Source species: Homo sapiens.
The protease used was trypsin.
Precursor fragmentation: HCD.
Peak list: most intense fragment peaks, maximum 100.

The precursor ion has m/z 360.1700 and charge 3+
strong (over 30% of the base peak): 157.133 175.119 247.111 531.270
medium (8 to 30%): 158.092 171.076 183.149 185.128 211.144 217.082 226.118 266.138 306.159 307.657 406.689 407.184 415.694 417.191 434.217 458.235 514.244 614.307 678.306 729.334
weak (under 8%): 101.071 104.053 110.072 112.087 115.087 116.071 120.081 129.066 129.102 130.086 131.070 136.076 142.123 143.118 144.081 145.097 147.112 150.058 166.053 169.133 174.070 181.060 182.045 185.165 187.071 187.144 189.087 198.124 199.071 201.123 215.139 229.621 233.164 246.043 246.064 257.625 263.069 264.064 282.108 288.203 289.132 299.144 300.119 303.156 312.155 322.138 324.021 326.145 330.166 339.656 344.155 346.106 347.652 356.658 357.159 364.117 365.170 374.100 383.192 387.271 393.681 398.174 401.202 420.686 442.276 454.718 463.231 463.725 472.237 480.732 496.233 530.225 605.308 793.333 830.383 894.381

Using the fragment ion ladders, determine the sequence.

The precursor appears at m/z 360.1700 with charge 3+; its neutral mass is 1077.488 Da.

y ladder, read from the C-terminal end, beginning with water plus a proton (19.018):
y1 175.119: +156.101 = R
y2 306.159: +131.040 = M
y3 434.217: +128.058 = Q
y4 531.270: +97.053 = P
y5 678.306: +147.036 = M(+15.99)
y6 793.333: +115.027 = D
y7 894.381: +101.048 = T
MH+ minus the last y ion: 184.11 = a gap that may be A + L/I (this step gives no order)

Reading the b ions from the N-terminus, with a proton (1.007) as the start:
b2 185.128: +184.121 = a gap that may be A + L/I (this step gives no order)
b4 401.202: +216.074 = a gap that may be D + T, or E + S (this step gives no order)

What the steps support is (184.121 Da)TDM[Oxidation]PQMR; they leave the rest open.

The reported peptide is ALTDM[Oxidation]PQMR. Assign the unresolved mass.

184.121 Da is AL, whose residues add up to 184.121.
The whole peptide comes to 1077.495 Da, against 1077.488 measured.

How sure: 0.99
Fragment assignments: 101.071: imm Q | 104.053: imm M | 112.087: imm R-NH3 | 157.133: a2 | 158.092: y1-NH3 | 175.119: y1 | 185.128: b2 | 187.144: internal-LT-CO | 189.087: internal-TD-CO | 198.124: internal-PQ-CO | 199.071: internal-TD-H2O | 215.139: internal-LT | 217.082: internal-TD | 226.118: internal-PQ | 257.625: y4-NH3 2+ | 263.069: internal-DM[Oxidation] | 266.138: y4 2+ | 289.132: y2-NH3 | 306.159: y2 | 307.657: y5-CH4SO 2+ | 312.155: internal-LTD-H2O | 330.166: internal-LTD | 339.656: y5 2+ | 346.106: internal-TDM[Oxidation]-H2O | 357.159: internal-PQM | 364.117: internal-TDM[Oxidation] | 383.192: b4-H2O | 401.202: b4 | 417.191: y3-NH3 | 434.217: y3 | 514.244: y4-NH3 | 530.225: b5-H2O | 531.270: y4 | 614.307: y5-CH4SO | 678.306: y5 | 729.334: y6-CH4SO | 793.333: y6 | 830.383: y7-CH4SO | 894.381: y7